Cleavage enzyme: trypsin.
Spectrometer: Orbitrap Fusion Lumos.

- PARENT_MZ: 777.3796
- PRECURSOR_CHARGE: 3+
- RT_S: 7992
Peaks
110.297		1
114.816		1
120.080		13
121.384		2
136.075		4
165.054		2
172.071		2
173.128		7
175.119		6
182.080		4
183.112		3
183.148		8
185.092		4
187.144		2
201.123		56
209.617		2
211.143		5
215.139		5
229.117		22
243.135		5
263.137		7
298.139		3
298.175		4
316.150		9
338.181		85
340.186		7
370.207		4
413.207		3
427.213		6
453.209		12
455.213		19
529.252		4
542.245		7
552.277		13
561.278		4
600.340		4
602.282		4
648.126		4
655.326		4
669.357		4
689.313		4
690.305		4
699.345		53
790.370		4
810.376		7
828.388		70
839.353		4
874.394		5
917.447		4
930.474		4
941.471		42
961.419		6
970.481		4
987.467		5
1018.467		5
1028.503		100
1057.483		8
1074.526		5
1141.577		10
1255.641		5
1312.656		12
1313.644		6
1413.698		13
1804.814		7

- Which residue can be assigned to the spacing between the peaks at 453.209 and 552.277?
  Gap of 99.068 observed, consistent with residue mass 99.068 for valine (V).

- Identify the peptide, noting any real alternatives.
  - DISPIEDFTGNLSLEFVDYR | high

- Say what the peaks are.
  175.12 y1
338.18 y2
453.21 y3
552.28 y4
699.35 y5
828.39 y6
941.47 y7
1028.50 y8
1141.58 y9
1312.66 y11
1413.70 y12
229.12 b2
316.15 b3
413.21 b4
655.33 b6
1018.47 b9
810.38 y6-H2O
298.14 b3-H2O
1057.48 b10-H2O
201.12 a2
172.07 int. GN
183.15 int. PI-CO
185.09 int. SP
211.14 int. PI
215.14 int. IE-CO
243.14 int. IE
298.18 int. ISP
340.19 int. PIE
455.21 int. PIED
602.28 int. PIEDF
120.08 immonium F
136.08 immonium Y

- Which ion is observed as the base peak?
  The ion observed at m/z 1028.503 is y8. It represents the last 8 residues (SLEFVDYR), charge 1+.

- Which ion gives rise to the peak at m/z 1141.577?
  m/z 1141.577: y9, the last 9 residues (LSLEFVDYR), charge 1+.

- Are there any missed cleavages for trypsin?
  No missed sites.

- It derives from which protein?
  DNA-directed RNA polymerase subunit beta (rpoB, Q932F8), residues 51 to 70.